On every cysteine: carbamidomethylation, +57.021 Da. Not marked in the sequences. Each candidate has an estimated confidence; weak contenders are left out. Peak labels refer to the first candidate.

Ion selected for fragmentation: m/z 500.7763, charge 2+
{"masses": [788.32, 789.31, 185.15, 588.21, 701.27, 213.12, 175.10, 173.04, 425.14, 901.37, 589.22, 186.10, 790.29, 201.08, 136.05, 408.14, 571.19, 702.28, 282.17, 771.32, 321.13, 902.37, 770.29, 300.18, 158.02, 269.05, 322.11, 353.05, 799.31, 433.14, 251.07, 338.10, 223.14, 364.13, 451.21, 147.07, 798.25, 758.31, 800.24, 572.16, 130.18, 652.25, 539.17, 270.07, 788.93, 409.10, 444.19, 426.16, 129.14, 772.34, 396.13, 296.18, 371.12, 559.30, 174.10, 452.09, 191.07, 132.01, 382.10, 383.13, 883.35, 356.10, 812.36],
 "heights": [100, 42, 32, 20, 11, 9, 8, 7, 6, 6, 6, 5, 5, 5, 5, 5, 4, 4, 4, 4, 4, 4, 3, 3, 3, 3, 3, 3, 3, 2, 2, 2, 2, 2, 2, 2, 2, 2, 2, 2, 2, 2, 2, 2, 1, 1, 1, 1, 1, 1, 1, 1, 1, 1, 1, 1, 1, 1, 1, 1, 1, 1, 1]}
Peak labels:
ion	m/z
y1 +R	175.10
y2 +Y	338.10
y3 +S	425.14
y4 +Y	588.21
y5 +L	701.27
y6 +S	788.32
y7 +I	901.37
y7^2	451.21
b2 +VI	213.12
b3 +S	300.18
y1-NH3	158.02
y2-NH3	321.13
y3-NH3	408.14
y4-NH3	571.19
y6-H2O	770.29
y6-NH3	771.32
b3-H2O	282.17
a2	185.15
Imm-Y	136.05
y3-NH3+i	409.10
y3+i	426.16
y4-NH3+i	572.16
y4+i	589.22
y5+i	702.28
y6-NH3+i	772.34
y7+i	902.37
Sequence: VISLYSYR
Confidence: high, 99%
Theoretical neutral mass: 999.5389 Da
Precursor mass error: -0.9 ppm
Explained intensity: 68%
Backbone bonds with an ion: 7 of 7
From protein: Peptidase M16C associated (Tery_1179, Q116N7)

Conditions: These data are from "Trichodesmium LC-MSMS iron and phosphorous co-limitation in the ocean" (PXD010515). This sample is of Trichodesmium erythraeum IMS101 origin. Recorded for this sample: strain: IMS101. Protease: trypsin. Analysis was carried out on Orbitrap Fusion. Fragment tolerance: 0.5 m/z.